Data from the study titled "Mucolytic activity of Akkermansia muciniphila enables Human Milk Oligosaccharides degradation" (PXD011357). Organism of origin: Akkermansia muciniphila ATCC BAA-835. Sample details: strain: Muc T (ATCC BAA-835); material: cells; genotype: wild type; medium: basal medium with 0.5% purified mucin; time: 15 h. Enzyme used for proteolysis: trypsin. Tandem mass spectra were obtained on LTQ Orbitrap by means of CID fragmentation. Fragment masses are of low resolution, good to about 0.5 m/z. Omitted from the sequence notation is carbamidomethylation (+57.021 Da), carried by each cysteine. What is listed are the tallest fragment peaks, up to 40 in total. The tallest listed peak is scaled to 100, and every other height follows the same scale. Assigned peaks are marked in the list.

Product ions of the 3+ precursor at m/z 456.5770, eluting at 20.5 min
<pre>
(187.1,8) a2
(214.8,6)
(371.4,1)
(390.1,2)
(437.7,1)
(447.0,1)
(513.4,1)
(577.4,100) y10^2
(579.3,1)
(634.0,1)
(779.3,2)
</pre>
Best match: TIGATTLDEYRK
ID confidence: 90%
Modifications: none
Theoretical neutral mass: 1366.7092 Da
Bond coverage: 1 of 11
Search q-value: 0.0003
Protein match: Chaperone protein ClpB (clpB, B2UQD4)
Taxon: Akkermansia muciniphila